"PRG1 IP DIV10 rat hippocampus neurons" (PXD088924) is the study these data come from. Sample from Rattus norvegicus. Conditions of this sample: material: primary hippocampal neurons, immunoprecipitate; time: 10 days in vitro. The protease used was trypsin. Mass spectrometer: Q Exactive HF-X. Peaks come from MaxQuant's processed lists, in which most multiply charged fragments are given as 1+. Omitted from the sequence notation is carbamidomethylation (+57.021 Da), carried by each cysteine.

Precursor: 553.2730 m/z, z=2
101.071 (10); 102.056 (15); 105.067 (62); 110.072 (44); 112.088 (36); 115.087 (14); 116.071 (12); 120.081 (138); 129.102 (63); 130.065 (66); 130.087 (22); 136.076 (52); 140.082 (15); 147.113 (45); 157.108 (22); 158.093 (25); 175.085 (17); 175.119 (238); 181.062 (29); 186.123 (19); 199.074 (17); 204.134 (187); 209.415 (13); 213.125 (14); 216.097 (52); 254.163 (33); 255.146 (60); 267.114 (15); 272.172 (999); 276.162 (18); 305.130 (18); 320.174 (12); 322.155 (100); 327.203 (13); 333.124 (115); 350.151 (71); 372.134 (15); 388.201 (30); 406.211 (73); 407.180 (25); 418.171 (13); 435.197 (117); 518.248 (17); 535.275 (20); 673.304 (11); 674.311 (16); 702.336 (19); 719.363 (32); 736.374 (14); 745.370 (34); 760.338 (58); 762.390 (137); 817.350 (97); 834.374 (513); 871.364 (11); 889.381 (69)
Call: RYDGVQDPR, 98%
PTMs: none
Chemical formula: C46H72N16O16
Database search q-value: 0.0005
Observed mass: 1104.531 Da
Order not shown by the fragments: R1-Y2, G4-D7
Fragment matches:
y1+ +R 175.12
y2+ +P 272.17
b2+ +RY 320.17
b3+ +D 435.20
b7+ 834.37
y1-H2O+ 157.11
y1-NH3+ 158.09
y2-H2O+ 254.16
y2-NH3+ 255.15
b3-NH3+ 418.17
b7-NH3+ 817.35
immonium Q 101.07
immonium R-NH3 112.09
immonium Y 136.08